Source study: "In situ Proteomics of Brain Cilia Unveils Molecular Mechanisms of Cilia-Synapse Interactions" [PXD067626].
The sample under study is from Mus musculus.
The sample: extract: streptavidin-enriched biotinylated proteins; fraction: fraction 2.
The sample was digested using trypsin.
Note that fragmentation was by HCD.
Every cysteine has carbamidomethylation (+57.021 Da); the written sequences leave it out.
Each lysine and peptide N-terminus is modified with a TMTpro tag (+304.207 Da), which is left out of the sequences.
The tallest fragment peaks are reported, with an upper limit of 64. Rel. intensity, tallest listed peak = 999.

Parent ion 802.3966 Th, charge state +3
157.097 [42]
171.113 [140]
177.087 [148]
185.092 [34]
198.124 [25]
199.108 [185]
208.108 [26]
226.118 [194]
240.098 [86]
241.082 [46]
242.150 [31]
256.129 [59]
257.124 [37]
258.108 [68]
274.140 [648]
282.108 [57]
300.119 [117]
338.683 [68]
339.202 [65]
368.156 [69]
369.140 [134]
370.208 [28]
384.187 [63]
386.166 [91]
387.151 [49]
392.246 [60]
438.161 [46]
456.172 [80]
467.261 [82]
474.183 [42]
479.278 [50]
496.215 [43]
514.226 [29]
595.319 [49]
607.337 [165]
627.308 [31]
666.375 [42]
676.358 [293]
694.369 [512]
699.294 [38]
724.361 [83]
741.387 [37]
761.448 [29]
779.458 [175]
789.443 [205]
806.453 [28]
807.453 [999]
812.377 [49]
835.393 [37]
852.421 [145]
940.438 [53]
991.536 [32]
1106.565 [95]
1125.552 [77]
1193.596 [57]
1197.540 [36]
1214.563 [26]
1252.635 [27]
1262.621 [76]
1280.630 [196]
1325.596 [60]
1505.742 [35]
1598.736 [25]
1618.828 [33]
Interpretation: SSQSLPSDSSPQLQQEQPTG, secure, 99%
Modified residues: only the fixed ones
Formula: C93[13C]7H162N26[15N]2O40
Calculated mass: 2404.1679 Da
Error: +0.0 ppm
Bond coverage: 13 of 19
Protein match: Synaptojanin-1 (Synj1, Q8CHC4)
Protein positions: 1290-1309
Taxon: Mus musculus
Residues the ladder does not order: P6-S7, P11-Q12, Q14-Q17, T19-G20
Interpreted peaks:
807.453 → b5
274.140 → y3
694.369 → b4
676.358 → b4-H2O
789.443 → b5-H2O
1280.630 → b10
226.118 → internal PQ
199.108 → internal PT
779.458 → a5
607.337 → b3
177.087 → y2
171.113 → internal PT-CO
300.119 → internal PSD
1106.565 → b8
386.166 → internal QQE
240.098 → internal QE-H2O
724.361 → internal PQLQQE
467.261 → internal PQLQ
1125.552 → y10
1262.621 → b10-H2O
368.156 → internal QQE-H2O
258.108 → internal QE
339.202 → internal PQL
384.187 → y4-H2O
392.246 → b1
256.129 → y3-H2O
282.108 → internal PSD-H2O
1193.596 → b9
479.278 → b2
595.319 → internal PQLQQ
387.151 → internal PSDS
157.097 → internal PS-CO
474.183 → internal PSDSS
666.375 → a4
257.124 → internal QQ
1505.742 → b12
185.092 → internal PS
1618.828 → b13
991.536 → b7
242.150 → internal QL
514.226 → internal QQEQ
370.208 → internal QLQ
1252.635 → a10
1598.736 → y15
198.124 → internal PQ-CO